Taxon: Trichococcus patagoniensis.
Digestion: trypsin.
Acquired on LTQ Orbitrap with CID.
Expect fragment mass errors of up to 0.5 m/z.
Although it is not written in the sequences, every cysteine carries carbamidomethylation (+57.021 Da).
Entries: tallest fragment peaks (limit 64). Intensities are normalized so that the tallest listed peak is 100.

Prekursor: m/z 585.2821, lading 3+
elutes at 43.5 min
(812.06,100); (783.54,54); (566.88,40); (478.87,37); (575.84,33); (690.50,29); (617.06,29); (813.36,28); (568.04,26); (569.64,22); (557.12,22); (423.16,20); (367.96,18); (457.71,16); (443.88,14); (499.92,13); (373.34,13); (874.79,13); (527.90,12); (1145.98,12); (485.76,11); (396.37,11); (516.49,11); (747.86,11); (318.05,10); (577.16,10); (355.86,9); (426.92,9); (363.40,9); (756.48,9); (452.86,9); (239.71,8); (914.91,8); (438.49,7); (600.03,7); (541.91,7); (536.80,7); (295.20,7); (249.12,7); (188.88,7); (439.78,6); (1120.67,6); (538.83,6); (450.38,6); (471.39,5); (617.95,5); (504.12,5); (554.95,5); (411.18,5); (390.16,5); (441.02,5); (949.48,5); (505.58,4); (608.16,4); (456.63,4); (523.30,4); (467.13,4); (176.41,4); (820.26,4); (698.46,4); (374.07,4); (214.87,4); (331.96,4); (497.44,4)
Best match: MGADFLYSLDTLHDR, very strong
Modifications: none
Elemental formula: C77H116N20O25S
Monoisotopic mass: 1752.8141 Da
Intensity explained: 38%
Backbone bonds with an ion: 8 of 14
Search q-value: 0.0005
Species: Trichococcus patagoniensis
Observed mass: 1752.824 Da
Order taken from the database: L6-Y7, S8-L9, T11-R15
What each peak is: 812.06 is y14²⁺; 783.54 is y13²⁺; 478.87 is y8²⁺; 690.50 is y11²⁺; 617.06 is y10²⁺; 557.12 is b10²⁺; 499.92 is b9²⁺; 747.86 is y12²⁺; 756.48 is y6; 188.88 is b2; 504.12 is b5-H2O; 523.30 is y4-NH3